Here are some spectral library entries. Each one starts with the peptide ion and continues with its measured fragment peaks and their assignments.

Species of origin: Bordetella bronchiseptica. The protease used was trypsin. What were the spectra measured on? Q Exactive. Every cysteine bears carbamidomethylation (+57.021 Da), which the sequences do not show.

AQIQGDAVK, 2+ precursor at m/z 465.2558
101.072 (16%) (imm. Q)
103.239 (7%)
103.245 (7%)
104.092 (6%)
105.483 (6%)
110.072 (23%)
129.103 (47%) (y1-H2O)
130.087 (24%) (y1-NH3)
131.118 (6%)
137.438 (6%)
141.065 (6%)
143.119 (7%)
147.113 (45%) (y1)
155.082 (10%)
166.050 (27%)
173.093 (6%)
175.119 (9%)
183.077 (65%) (b2-NH3)
197.128 (14%)
200.104 (100%) (b2)
216.872 (6%)
218.151 (9%)
223.064 (7%)
225.124 (9%)
242.150 (11%) (internal-QI)
244.093 (19%) (internal-GDA)
246.181 (9%) (y2)
268.165 (7%)
284.089 (7%)
301.117 (7%) (internal-QGD)
317.221 (11%) (y3)
327.130 (10%)
338.004 (12%)
355.125 (18%)
360.031 (9%)
361.027 (8%)
362.027 (24%)
372.151 (16%) (internal-QGDA)
426.202 (6%)
489.269 (34%) (y5)
599.306 (8%) (y6-H2O)
600.302 (29%) (y6-NH3)
617.324 (32%) (y6)
618.336 (10%)
730.417 (53%) (y7)
841.438 (12%) (y8-NH3)
Confidence in the match: secure, 99%

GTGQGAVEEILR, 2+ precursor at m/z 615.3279
101.071 (24%) (imm. Q)
102.055 (22%) (imm. E)
104.427 (18%)
110.072 (46%)
113.071 (24%)
115.087 (17%)
120.081 (68%)
129.103 (55%)
130.087 (15%)
131.082 (19%) (a2)
136.076 (63%)
141.066 (21%) (b2-H2O)
143.082 (15%)
143.118 (49%)
147.113 (24%)
157.134 (52%)
158.093 (31%) (y1-NH3)
159.077 (33%) (b2)
169.060 (11%)
169.134 (17%)
171.077 (17%)
171.113 (74%)
175.119 (100%) (y1)
185.128 (31%)
185.165 (11%)
186.088 (15%)
187.144 (12%)
197.129 (18%)
198.087 (16%) (b3-H2O)
199.180 (20%)
207.113 (27%)
213.087 (27%)
214.118 (11%)
215.113 (14%)
227.174 (17%)
233.124 (16%)
242.150 (70%)
243.133 (11%)
258.109 (17%)
269.125 (14%)
272.172 (13%)
300.119 (12%)
300.155 (11%) (internal-AVE)
312.156 (11%)
327.240 (13%)
371.193 (14%)
401.290 (10%) (y3)
417.685 (11%)
456.222 (14%)
519.254 (25%)
530.331 (16%) (y4)
569.306 (12%)
631.349 (21%)
634.277 (30%)
659.378 (35%) (y5)
747.363 (31%)
758.436 (35%) (y6)
760.393 (28%)
781.386 (37%)
829.478 (17%) (y7)
860.443 (14%)
873.473 (34%)
886.502 (60%) (y8)
1046.506 (29%)
Confidence in the match: secure, 99%